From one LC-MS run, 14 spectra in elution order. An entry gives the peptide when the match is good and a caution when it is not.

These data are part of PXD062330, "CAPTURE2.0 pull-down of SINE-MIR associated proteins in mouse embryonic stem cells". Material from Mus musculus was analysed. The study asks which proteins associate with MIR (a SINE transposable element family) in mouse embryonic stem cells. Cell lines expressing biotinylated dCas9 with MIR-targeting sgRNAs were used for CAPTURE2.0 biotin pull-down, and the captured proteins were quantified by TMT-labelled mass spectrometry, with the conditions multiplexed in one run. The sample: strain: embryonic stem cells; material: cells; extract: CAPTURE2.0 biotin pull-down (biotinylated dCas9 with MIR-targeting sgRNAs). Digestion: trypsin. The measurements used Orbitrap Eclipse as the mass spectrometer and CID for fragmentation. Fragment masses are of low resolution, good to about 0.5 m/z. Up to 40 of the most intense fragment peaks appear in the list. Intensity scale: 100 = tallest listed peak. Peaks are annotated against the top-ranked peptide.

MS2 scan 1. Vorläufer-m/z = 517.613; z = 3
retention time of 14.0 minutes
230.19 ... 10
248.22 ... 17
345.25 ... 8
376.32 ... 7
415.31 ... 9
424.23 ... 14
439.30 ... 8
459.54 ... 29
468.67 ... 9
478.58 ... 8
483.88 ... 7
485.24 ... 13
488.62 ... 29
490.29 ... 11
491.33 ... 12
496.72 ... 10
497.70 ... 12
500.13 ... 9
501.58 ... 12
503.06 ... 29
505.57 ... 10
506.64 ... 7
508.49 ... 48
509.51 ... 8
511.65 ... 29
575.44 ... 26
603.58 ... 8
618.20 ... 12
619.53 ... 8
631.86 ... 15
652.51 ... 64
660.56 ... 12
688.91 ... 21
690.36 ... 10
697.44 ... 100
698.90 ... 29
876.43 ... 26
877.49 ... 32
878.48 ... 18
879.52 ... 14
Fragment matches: [(376.32, "y1+"), (415.31, "b8-H2O++"), (424.23, "b8++"), (488.62, "b9++"), (511.65, "parent-H2O+++"), (631.86, "y10++")]
Peptide call: [+42.0106]-MDSSAVITQISK[+229.1629]
Confidence: 60%
Close rivals: something else [40%]

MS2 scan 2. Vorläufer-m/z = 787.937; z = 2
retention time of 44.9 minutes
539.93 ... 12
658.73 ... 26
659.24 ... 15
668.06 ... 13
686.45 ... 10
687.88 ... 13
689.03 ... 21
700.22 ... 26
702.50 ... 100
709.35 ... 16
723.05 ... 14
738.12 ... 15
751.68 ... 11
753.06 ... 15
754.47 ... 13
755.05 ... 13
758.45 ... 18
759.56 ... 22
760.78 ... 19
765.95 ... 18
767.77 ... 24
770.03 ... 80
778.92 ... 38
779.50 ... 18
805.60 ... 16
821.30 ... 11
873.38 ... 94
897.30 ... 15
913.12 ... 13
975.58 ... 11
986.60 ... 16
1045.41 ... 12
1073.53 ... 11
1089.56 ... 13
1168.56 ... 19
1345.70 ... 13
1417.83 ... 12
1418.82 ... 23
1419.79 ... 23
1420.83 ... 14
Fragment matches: [(702.50, "y6+"), (758.45, "b6+"), (778.92, "parent-H2O++"), (873.38, "b7+"), (975.58, "y9+"), (986.60, "b8+"), (1073.53, "b9+"), (1089.56, "y10+"), (1168.56, "b10-H2O+")]
Peptide call: [+229.1629]-AGQNSADISITLR
Confidence: 99%
Close rivals: nothing close
PTMs: a TMT 6/10/11-plex tag on the N-terminus; Molecular formula: C63[13C]4H116N19[15N]O23; Calculated monoisotopic mass: 1573.8627 Da; Bonds covered: 6 of 12

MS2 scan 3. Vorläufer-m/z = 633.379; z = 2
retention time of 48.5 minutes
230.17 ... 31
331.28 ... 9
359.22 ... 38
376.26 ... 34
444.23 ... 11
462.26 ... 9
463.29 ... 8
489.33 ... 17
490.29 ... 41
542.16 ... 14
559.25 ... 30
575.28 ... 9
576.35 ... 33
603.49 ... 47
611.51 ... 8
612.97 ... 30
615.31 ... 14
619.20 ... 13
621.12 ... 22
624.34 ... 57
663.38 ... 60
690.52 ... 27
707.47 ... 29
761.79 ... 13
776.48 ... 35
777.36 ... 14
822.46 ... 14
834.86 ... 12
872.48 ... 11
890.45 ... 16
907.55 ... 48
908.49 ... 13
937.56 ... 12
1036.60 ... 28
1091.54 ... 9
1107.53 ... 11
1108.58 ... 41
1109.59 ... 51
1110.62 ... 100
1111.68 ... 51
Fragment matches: [(331.28, "a1+"), (359.22, "b1+"), (376.26, "y1+"), (462.26, "a2+"), (489.33, "y2+"), (490.29, "b2+"), (575.28, "a3+"), (576.35, "y3+"), (603.49, "b3+"), (624.34, "parent-H2O++"), (663.38, "y4+"), (776.48, "y5+"), (872.48, "b6-H2O+"), (890.45, "b6+"), (907.55, "y6+"), (908.49, "y6+ isotope")]
Peptide call: [+229.1629]-EMISSLK[+229.1629]
Confidence: 99%
Close rivals: nothing close
PTMs: a TMT 6/10/11-plex tag on the N-terminus and a TMT 6/10/11-plex tag on K7; Molecular formula: C50[13C]8H102N10[15N]2O16S; Calculated monoisotopic mass: 1264.7467 Da; Bonds covered: 6 of 6

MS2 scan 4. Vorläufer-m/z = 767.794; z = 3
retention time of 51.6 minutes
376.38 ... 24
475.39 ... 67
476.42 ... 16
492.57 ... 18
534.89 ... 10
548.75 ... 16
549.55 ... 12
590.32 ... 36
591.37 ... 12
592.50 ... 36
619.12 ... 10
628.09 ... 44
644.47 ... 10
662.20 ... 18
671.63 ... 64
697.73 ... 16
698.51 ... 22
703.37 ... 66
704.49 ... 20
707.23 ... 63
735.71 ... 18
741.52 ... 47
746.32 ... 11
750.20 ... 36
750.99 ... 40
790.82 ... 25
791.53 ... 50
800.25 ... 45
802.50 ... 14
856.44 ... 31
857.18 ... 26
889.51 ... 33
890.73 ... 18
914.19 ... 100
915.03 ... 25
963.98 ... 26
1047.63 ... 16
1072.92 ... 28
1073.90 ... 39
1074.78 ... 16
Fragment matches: [(376.38, "y1+"), (475.39, "y2+"), (476.42, "y2+ isotope"), (492.57, "b5++"), (548.75, "b6++"), (590.32, "y3+"), (591.37, "y3+ isotope"), (592.50, "b7++"), (628.09, "b8++"), (644.47, "b2+"), (671.63, "b9++"), (703.37, "y4+"), (704.49, "y4+ isotope"), (707.23, "b10++"), (741.52, "b3+"), (750.20, "b11++"), (800.25, "b12++"), (802.50, "y5+"), (856.44, "b13++"), (889.51, "y6+"), (914.19, "b14++"), (963.98, "b15++"), (1047.63, "y8+")]
Peptide call: [+229.1629]-GK[+229.1629]PQNLSASASVLDVK[+229.1629]
Confidence: 99%
Close rivals: nothing close
PTMs: a TMT 6/10/11-plex tag on the N-terminus, a TMT 6/10/11-plex tag on K2 and a TMT 6/10/11-plex tag on K16; Molecular formula: C93[13C]12H180N23[15N]3O30; Calculated monoisotopic mass: 2300.3672 Da; Bonds covered: 13 of 15

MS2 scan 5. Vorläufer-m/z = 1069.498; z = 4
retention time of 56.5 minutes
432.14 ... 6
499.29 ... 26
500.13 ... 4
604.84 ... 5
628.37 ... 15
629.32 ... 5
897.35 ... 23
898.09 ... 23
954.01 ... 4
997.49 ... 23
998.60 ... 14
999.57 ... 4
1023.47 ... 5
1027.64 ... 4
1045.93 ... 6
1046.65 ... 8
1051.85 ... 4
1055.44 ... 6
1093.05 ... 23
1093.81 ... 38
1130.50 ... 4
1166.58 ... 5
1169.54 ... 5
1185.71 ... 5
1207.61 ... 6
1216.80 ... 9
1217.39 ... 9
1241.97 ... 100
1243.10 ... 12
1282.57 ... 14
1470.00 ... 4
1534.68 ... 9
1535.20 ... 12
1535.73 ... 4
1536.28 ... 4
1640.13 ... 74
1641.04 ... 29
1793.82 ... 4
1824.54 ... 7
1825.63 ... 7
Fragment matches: [(432.14, "y3+"), (499.29, "y9++"), (628.37, "y5+"), (629.32, "y5+ isotope"), (954.01, "y18++"), (997.49, "y9+"), (998.60, "y9+ isotope"), (1045.93, "y20++"), (1055.44, "b8+"), (1093.05, "b18++"), (1169.54, "y22++"), (1207.61, "y11+"), (1241.97, "b21++"), (1470.00, "b26++"), (1534.68, "b27++ or b12-NH3+"), (1640.13, "b29++"), (1824.54, "b33++")]
Peptide call: [+229.1629]-ADPQDLADPQDRGDSQDMPSLPGTSDEPIPSGQPVC[+57.0215]PR
Confidence: 90%
Close rivals: nothing close
PTMs: a TMT 6/10/11-plex tag on the N-terminus and carbamidomethylation on C36; Molecular formula: C174[13C]4H281N50[15N]O67S2; Calculated monoisotopic mass: 4273.9695 Da; Bonds covered: 10 of 37

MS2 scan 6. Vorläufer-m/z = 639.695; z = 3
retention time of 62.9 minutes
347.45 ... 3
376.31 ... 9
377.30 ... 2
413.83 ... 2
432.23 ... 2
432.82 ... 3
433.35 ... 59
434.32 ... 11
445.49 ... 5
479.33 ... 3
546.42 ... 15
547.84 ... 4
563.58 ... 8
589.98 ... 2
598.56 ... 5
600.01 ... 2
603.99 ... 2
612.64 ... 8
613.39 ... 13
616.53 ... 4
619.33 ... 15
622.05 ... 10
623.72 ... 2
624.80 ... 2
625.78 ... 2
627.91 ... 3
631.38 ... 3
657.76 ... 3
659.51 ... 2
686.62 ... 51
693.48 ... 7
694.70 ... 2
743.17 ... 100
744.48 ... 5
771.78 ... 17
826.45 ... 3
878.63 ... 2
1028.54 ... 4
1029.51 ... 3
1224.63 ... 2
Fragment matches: [(347.45, "y4++"), (376.31, "y1+"), (377.30, "y1+ isotope"), (433.35, "y2+"), (434.32, "y2+ isotope"), (445.49, "y6++"), (546.42, "y3+"), (563.58, "b8++"), (603.99, "b9-H2O++"), (686.62, "b10++"), (693.48, "y4+"), (743.17, "b11++"), (771.78, "b12++ or y12-H2O++"), (826.45, "b5+"), (1028.54, "b7+"), (1029.51, "b7+ isotope"), (1224.63, "b9+")]
Peptide call: [+229.1629]-QEEPISDPVFLGK[+229.1629]
Confidence: 99%
Close rivals: nothing close
PTMs: a TMT 6/10/11-plex tag on the N-terminus and a TMT 6/10/11-plex tag on K13; Molecular formula: C82[13C]8H143N17[15N]2O26; Calculated monoisotopic mass: 1916.0661 Da; Bonds covered: 7 of 12

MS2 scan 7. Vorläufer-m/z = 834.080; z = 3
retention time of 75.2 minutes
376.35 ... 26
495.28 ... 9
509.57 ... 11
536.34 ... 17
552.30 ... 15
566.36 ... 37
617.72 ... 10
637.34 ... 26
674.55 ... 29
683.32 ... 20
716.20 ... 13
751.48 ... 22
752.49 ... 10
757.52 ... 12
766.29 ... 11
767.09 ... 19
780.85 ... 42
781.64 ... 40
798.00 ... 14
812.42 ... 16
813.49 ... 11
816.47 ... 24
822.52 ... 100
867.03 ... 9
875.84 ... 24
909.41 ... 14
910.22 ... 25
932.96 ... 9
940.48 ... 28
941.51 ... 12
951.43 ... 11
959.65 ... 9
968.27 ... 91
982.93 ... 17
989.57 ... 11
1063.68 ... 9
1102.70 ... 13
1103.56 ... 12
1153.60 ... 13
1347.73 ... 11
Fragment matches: [(376.35, "y1+"), (536.34, "y2+"), (552.30, "b8++"), (617.72, "b9++"), (674.55, "b10++"), (683.32, "y3+"), (780.85, "b12++"), (812.42, "y4+"), (813.49, "y4+ isotope"), (909.41, "b14++"), (940.48, "y5+"), (941.51, "y5+ isotope"), (982.93, "b15++"), (1153.60, "y7+"), (1347.73, "b10+")]
Peptide call: [+229.1629]-QADPEFADMINVQEFC[+57.0215]K[+229.1629]
Confidence: 90%
Close rivals: nothing close
PTMs: a TMT 6/10/11-plex tag on the N-terminus, carbamidomethylation on C16 and a TMT 6/10/11-plex tag on K17; Molecular formula: C104[13C]8H172N24[15N]2O34S2; Calculated monoisotopic mass: 2499.2180 Da; Bonds covered: 8 of 16

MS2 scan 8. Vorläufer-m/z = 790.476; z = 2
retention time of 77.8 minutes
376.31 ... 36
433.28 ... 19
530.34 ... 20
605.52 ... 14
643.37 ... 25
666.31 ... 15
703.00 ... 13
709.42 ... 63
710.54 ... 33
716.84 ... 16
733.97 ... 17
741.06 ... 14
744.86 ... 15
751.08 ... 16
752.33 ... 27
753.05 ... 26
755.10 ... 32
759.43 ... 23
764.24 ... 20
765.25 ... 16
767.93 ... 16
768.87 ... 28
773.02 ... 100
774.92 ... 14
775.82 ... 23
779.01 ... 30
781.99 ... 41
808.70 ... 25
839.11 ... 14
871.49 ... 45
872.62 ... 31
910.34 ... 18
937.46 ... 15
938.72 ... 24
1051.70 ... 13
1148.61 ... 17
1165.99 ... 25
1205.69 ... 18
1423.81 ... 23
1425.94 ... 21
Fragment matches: [(376.31, "y1+"), (530.34, "b3+"), (643.37, "b4+"), (709.42, "y4+"), (710.54, "y4+ isotope"), (871.49, "b6+"), (872.62, "b6+ isotope"), (937.46, "y6+")]
Peptide call: [+229.1629]-SVNILDSFVK[+229.1629]
Confidence: 90%
Close rivals: nothing close
PTMs: a TMT 6/10/11-plex tag on the N-terminus and a TMT 6/10/11-plex tag on K10; Molecular formula: C67[13C]8H124N14[15N]2O20; Calculated monoisotopic mass: 1578.9387 Da; Bonds covered: 4 of 9

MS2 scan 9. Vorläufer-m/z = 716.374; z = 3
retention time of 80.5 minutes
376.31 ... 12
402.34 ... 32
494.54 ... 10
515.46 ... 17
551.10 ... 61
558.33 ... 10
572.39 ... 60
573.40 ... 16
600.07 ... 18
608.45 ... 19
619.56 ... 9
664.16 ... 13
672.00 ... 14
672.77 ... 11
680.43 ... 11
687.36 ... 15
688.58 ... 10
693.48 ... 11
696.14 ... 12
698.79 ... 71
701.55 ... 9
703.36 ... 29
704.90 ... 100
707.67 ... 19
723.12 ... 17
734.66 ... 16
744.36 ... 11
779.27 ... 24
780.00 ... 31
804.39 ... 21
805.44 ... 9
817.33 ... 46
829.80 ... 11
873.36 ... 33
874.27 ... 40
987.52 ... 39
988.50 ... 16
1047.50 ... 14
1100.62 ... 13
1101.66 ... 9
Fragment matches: [(402.34, "y3+"), (515.46, "y4+ or y9-H2O++"), (558.33, "b3+"), (572.39, "y5+"), (573.40, "y5+ isotope"), (608.45, "b8++"), (693.48, "y12-H2O++"), (703.36, "y6+"), (723.12, "b10++"), (744.36, "b4+"), (804.39, "y7+"), (805.44, "y7+ isotope"), (817.33, "b12++"), (873.36, "b13++ or b5+"), (987.52, "b6+"), (988.50, "b6+ isotope"), (1047.50, "y9+"), (1100.62, "b7+"), (1101.66, "b7+ isotope")]
Peptide call: [+229.1629]-LQSWENLDQTMGLNLR
Confidence: 99%
Close rivals: nothing close
PTMs: a TMT 6/10/11-plex tag on the N-terminus; Molecular formula: C90[13C]4H152N25[15N]O29S; Calculated monoisotopic mass: 2146.1044 Da; Bonds covered: 10 of 15

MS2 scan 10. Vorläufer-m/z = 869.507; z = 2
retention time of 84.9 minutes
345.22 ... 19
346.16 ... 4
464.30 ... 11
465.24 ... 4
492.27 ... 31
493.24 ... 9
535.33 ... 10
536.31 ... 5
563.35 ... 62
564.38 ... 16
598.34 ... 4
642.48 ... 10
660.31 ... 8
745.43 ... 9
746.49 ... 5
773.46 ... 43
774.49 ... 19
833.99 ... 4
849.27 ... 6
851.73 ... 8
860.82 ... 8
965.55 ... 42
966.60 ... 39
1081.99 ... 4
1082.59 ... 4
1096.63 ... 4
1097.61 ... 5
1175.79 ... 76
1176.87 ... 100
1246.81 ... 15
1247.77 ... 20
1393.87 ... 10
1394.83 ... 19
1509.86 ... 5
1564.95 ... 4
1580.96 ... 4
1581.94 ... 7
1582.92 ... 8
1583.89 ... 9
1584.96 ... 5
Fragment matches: [(345.22, "b1+"), (464.30, "a2+"), (492.27, "b2+"), (493.24, "b2+ isotope"), (535.33, "a3+"), (563.35, "b3+"), (564.38, "b3+ isotope"), (642.48, "y6+"), (660.31, "b4+"), (745.43, "a5+"), (773.46, "b5+"), (774.49, "b5+ isotope"), (965.55, "y9+"), (1096.63, "b8+"), (1175.79, "y11+"), (1246.81, "y12+"), (1393.87, "y13+")]
Peptide call: [+229.1629]-DFAPLPPEVLAALR
Confidence: 90%
Close rivals: nothing close
PTMs: a TMT 6/10/11-plex tag on the N-terminus; Molecular formula: C79[13C]4H133N18[15N]O21; Calculated monoisotopic mass: 1737.0028 Da; Bonds covered: 6 of 13

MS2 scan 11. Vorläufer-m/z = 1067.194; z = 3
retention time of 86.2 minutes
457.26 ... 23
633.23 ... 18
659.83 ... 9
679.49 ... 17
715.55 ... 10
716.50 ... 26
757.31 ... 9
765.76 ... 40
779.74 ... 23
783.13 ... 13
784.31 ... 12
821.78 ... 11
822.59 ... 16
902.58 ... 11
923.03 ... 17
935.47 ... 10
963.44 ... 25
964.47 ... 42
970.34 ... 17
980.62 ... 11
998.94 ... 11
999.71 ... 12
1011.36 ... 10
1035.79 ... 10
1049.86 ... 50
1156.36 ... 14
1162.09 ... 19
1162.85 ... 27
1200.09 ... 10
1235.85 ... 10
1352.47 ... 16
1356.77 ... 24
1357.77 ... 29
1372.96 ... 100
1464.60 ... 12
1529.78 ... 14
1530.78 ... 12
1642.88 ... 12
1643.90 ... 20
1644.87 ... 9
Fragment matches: [(457.26, "y4+ or b2+"), (757.31, "y7+"), (765.76, "b11++"), (779.74, "y15++"), (999.71, "y19++"), (1356.77, "y12+"), (1529.78, "b11+"), (1530.78, "b11+ isotope"), (1642.88, "b12+")]
Peptide call: [+229.1629]-NIEEWGPFDLVIGGSPC[+57.0215]NDLSNVNPAR
Confidence: 90%
Close rivals: nothing close
PTMs: a TMT 6/10/11-plex tag on the N-terminus and carbamidomethylation on C17; Molecular formula: C137[13C]4H216N37[15N]O45S; Calculated monoisotopic mass: 3198.5607 Da; Bonds covered: 5 of 26

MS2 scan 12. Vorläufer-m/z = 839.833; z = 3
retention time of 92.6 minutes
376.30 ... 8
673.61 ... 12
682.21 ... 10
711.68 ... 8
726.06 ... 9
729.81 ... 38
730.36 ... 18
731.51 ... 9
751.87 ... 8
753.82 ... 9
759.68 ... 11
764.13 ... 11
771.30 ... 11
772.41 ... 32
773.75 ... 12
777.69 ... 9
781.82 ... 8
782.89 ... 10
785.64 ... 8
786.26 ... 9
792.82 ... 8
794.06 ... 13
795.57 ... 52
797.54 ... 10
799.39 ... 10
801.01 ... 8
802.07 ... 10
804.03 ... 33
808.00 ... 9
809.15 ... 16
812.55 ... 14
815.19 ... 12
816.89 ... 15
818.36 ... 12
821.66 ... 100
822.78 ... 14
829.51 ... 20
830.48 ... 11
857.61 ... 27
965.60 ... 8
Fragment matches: [(376.30, "y1+"), (673.61, "b10-H2O++"), (729.81, "b11-H2O++"), (772.41, "y6+"), (795.57, "b12++"), (818.36, "b5+"), (829.51, "y7+"), (830.48, "y7+ isotope"), (965.60, "b6+")]
Peptide call: [+229.1629]-QIISFFSPLTILVGPNGAGK[+229.1629]
Confidence: 90%
Close rivals: nothing close
PTMs: a TMT 6/10/11-plex tag on the N-terminus and a TMT 6/10/11-plex tag on K20; Molecular formula: C113[13C]8H195N25[15N]2O30; Calculated monoisotopic mass: 2516.4772 Da; Bonds covered: 6 of 19

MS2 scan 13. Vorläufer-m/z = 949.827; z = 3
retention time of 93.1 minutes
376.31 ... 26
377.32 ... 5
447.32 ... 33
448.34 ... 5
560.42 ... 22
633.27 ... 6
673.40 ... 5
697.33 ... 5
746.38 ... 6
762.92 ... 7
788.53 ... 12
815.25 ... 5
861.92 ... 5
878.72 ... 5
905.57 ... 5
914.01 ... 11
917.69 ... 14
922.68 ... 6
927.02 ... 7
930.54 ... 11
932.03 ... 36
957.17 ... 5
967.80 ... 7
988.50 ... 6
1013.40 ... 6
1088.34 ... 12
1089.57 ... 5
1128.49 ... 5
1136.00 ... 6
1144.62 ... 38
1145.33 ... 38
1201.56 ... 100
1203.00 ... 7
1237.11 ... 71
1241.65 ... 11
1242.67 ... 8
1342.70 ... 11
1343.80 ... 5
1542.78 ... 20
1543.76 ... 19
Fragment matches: [(376.31, "y1+"), (377.32, "y1+ isotope"), (447.32, "y2+"), (448.34, "y2+ isotope"), (560.42, "y3+"), (673.40, "y4+"), (762.92, "b11-H2O++"), (788.53, "y5+"), (917.69, "y6+"), (930.54, "b14++"), (957.17, "b15-H2O++"), (988.50, "y7+"), (1013.40, "b6+"), (1088.34, "b17++"), (1128.49, "b7+"), (1144.62, "b18++"), (1201.56, "b19++"), (1241.65, "b8+"), (1242.67, "b8+ isotope"), (1342.70, "b9+"), (1343.80, "b9+ isotope"), (1542.78, "b11+"), (1543.76, "b11+ isotope")]
Peptide call: [+229.1629]-SFESWFDITSLSETAEDIIAK[+229.1629]
Confidence: 99%
Close rivals: nothing close
PTMs: a TMT 6/10/11-plex tag on the N-terminus and a TMT 6/10/11-plex tag on K21; Molecular formula: C124[13C]8H201N25[15N]2O42; Calculated monoisotopic mass: 2846.4632 Da; Bonds covered: 12 of 20

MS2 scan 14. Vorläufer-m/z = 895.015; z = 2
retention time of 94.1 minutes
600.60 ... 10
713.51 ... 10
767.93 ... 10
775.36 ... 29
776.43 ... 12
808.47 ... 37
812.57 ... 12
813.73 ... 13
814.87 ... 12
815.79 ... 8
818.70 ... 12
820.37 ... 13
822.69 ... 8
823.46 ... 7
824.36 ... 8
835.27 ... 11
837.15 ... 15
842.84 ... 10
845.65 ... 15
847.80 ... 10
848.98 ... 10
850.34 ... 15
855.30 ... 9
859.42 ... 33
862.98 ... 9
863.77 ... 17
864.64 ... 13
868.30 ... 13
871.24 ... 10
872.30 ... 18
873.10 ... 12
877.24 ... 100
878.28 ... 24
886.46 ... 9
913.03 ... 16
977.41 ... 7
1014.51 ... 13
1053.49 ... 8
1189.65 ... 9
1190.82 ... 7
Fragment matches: [(600.60, "b4+"), (713.51, "b5+"), (775.36, "y6+"), (776.43, "y6+ isotope"), (812.57, "b6+"), (977.41, "y8+"), (1014.51, "b8+"), (1189.65, "y10+"), (1190.82, "y10+ isotope")]
Peptide call: [+229.1629]-LASVLVSDWMAVIR
Confidence: 90%
Close rivals: nothing close
PTMs: a TMT 6/10/11-plex tag on the N-terminus; Molecular formula: C79[13C]4H138N19[15N]O21S; Calculated monoisotopic mass: 1788.0171 Da; Bonds covered: 4 of 13